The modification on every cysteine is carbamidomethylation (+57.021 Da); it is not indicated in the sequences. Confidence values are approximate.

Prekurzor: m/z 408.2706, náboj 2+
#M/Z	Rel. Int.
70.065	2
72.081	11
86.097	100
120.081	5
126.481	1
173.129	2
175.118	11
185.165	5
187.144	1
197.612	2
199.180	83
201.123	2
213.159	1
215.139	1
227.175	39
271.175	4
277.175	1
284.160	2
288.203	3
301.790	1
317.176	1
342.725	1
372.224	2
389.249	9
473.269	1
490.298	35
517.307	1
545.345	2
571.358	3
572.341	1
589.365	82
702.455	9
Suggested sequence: LLVTTLR - very high, 99%
Monoisotopic mass: 814.5276 Da
Error: -1.2 ppm
Matched intensity: 96%
Protein: Alpha-glucosidase (SMACR_03080, A0A8S8ZNW3)
Residues: 579-585
Order taken from the database: none
Assignments: 86.097 (imm L/I), 199.180 (a2), 589.365 (y5), 227.175 (b2), 490.298 (y4), 175.118 (y1), 72.081 (imm V), 702.455 (y6), 389.249 (y3), 185.165 (int. LV-CO), 271.175 (y2-NH3), 571.358 (y5-H2O), 288.203 (y2), 201.123 (int. VT), 372.224 (y3-NH3), 173.129 (int. VT-CO), 342.725 (y6-H2O++), 187.144 (int. TL-CO), 572.341 (y5-NH3), 473.269 (y4-NH3), 213.159 (int. LV), 215.139 (int. TL)

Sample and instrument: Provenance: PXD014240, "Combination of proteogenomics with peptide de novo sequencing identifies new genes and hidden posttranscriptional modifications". The analysed material came from Sordaria macrospora. Sample conditions: strain: R19027 (wild type); genotype: wild type; genome: PRJNA391581; material: mycelium; time: 7 days; medium: BMM liquid medium; method: trypsin digestion, pH 8. Proteins were proteolysed with trypsin.